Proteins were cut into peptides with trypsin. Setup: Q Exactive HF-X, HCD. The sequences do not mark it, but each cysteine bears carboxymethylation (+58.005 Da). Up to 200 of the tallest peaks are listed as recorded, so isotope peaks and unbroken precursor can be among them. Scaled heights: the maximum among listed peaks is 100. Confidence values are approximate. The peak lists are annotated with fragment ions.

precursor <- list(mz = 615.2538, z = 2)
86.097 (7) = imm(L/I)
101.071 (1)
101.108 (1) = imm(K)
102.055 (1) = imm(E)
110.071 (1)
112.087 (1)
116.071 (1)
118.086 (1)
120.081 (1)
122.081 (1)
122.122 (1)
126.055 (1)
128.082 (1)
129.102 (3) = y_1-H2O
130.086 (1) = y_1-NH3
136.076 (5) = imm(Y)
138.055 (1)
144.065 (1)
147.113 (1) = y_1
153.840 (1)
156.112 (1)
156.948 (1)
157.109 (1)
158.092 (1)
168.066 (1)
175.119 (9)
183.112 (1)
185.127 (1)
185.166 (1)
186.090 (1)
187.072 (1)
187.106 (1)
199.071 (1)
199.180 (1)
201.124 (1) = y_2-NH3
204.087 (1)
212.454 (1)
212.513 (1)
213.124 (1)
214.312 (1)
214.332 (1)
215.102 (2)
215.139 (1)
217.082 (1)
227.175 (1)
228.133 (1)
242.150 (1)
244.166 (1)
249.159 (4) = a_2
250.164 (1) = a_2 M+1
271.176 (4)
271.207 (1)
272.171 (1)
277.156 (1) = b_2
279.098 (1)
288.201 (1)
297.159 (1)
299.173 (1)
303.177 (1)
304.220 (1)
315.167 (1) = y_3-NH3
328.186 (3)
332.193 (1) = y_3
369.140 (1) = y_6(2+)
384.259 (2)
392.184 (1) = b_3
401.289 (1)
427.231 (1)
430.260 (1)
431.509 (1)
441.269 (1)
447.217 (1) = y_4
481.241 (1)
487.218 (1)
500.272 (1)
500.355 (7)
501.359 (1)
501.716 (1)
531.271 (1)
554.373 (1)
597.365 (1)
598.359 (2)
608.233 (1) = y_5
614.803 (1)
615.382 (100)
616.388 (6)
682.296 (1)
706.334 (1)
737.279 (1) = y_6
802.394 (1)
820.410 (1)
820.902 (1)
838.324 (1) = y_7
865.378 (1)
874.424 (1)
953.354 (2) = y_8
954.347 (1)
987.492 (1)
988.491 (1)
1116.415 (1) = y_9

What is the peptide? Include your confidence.
LYDTECDNAK (99%)

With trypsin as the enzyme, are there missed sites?
None.

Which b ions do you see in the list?
b2 and b3.

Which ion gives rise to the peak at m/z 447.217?
The ion observed at m/z 447.217 is y_4. It represents the last 4 residues (DNAK), charge 1+.